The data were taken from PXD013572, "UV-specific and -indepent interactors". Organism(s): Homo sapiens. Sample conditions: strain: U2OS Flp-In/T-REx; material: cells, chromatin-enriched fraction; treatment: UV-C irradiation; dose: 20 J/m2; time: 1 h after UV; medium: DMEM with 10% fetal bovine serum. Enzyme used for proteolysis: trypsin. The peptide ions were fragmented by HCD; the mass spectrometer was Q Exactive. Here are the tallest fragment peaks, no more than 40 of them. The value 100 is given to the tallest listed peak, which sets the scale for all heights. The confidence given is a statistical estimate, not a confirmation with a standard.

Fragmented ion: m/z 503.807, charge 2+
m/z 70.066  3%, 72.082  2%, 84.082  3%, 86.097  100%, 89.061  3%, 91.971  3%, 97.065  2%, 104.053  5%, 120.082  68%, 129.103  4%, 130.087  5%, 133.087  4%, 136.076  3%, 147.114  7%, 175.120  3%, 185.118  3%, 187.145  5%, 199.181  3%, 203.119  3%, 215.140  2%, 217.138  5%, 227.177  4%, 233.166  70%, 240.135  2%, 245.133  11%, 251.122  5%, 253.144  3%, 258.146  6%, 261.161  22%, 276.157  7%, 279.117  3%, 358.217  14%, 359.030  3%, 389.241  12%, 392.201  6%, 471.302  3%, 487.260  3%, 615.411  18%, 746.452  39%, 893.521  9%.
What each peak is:
147.114 → y(1)+ +K
276.157 → y(2)+ +E
389.241 → y(3)+ +L
615.411 → y(5)+ +LL
746.452 → y(6)+ +M
893.521 → y(7)+ +F
261.161 → b(2)+ +LF
392.201 → b(3)+ +M
129.103 → y(1)-H2O+
130.087 → y(1)-NH3+
258.146 → y(2)-H2O+
233.166 → a(2)+
199.181 → LL-CO internal
217.138 → ML-CO internal
227.177 → LL internal
245.133 → ML internal
251.122 → FM-CO internal
279.117 → FM internal
358.217 → MLL internal
471.302 → MLLL internal
84.082 → K-NH3 immonium
86.097 → L/I immonium
104.053 → M immonium
120.082 → F immonium
ID: LFMLLLEK - 99%
Formula: C49H83N9O11S
Theoretical neutral mass: 1005.5933 Da
Explained intensity: 90%
Backbone bonds with an ion: 6 of 7
Protein match: DNA damage-binding protein 1 (DDB1, Q16531)
Taxon: Homo sapiens
Neutral mass: 1005.599 Da